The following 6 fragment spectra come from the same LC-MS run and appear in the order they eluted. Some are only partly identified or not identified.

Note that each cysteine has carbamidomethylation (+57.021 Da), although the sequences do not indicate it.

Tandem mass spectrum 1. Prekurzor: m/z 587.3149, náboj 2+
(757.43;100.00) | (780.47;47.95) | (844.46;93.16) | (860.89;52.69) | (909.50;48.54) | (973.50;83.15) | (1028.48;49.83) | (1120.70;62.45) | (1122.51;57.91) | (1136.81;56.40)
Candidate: SLESPVM[Oxidation]GLPK
Conf.: highly likely, 90%
Mods: oxidation on M7 | Chemical formula: C51H88N12O17S | Precursor error: +3.5 ppm | Share of listed intensity explained: 57% | Bond coverage: 3 of 10 | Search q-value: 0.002 | Observed mass: 1172.615 Da | Order taken from the database: S1-L2, P5-K11
Annotated peaks:
757.43 y7
780.47 y8-CH4SO
844.46 y8
909.50 y9-CH4SO
973.50 y9

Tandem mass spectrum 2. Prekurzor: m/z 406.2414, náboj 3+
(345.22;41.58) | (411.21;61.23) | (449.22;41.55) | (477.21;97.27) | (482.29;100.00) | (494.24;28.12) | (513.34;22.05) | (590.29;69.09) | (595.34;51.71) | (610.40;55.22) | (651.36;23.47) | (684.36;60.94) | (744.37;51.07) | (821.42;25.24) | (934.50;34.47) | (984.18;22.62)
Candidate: QDLHLPGIVPK
Conf.: highly likely, 90%
Mods: none | Chemical formula: C56H93N15O15 | Precursor error: +3.9 ppm | Share of listed intensity explained: 41% | Bond coverage: 3 of 10 | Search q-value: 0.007 | Observed mass: 1215.702 Da | Order taken from the database: Q1-H4, G7-K11
Annotated peaks:
477.21 b4-NH3
494.24 b4
513.34 y5
590.29 b5-NH3
610.40 y6
744.37 b7-NH3

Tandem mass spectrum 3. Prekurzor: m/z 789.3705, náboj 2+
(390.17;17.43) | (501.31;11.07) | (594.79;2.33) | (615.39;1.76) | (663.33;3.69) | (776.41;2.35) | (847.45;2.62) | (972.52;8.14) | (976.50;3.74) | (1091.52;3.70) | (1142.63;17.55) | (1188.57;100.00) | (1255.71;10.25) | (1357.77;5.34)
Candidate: M[Oxidation]EIPDEALGCGLTR
Conf.: highly likely, 90%
Mods: oxidation on M1 | Chemical formula: C64H108N18O24S2 | Precursor error: +2.5 ppm | Share of listed intensity explained: 72% | Bond coverage: 6 of 13 | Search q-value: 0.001 | Observed mass: 1576.726 Da | Order taken from the database: M1-I3, G9-R14
Annotated peaks:
390.17 b3
594.79 y11++
663.33 y6
776.41 y7
847.45 y8
976.50 y9
1091.52 y10
1188.57 y11

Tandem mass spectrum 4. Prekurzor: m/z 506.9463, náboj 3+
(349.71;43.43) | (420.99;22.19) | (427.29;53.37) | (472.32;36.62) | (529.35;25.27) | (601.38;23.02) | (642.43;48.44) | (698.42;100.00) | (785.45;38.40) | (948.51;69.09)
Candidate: AIDASIYSPELIAR
Conf.: highly likely, 90%
Mods: none | Chemical formula: C68H111N17O22 | Precursor error: +5.3 ppm | Share of listed intensity explained: 68% | Bond coverage: 5 of 13 | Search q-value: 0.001 | Observed mass: 1517.817 Da | Order taken from the database: A1-I6, L11-R14
Annotated peaks:
349.71 y6++
472.32 y4
601.38 y5
698.42 y6
785.45 y7
948.51 y8

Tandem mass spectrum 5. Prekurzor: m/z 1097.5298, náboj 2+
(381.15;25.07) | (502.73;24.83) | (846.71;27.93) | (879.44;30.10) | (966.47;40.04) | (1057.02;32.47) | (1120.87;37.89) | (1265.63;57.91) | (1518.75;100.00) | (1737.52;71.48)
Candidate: QGDPLTGM[Oxidation]LDALSNEFSVQR
Conf.: about even, 60%
Runners-up: anything else - about even, 40%
Observed mass: 2193.045 Da
Annotated peaks:
381.15 b4-NH3
879.44 y7
966.47 y8
1265.63 y11
1518.75 y14-CH4SO

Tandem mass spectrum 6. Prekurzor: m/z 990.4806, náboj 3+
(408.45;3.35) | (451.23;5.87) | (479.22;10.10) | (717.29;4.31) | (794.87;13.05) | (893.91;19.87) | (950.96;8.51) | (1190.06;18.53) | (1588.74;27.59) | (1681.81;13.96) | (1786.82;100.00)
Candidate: SLDYISDYILPTPFEFKEYEESQR
Conf.: about even, 60%
Runners-up: anything else - about even, 40%
Observed mass: 2968.420 Da
Annotated peaks:
479.22 b4
794.87 y12++
893.91 y14++
1588.74 y12
1786.82 y14

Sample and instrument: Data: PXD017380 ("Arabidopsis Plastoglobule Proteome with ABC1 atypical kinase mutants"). Species sampled: Arabidopsis thaliana. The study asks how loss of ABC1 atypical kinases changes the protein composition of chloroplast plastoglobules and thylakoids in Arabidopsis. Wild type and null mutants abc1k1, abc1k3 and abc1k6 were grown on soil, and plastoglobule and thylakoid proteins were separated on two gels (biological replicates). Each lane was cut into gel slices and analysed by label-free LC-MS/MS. Experimental condition: strain: Col-0; time: 2.5 weeks growth; medium: soil, 16 hour photoperiod. Peptides were generated by digestion with trypsin. Data were collected on Q Exactive.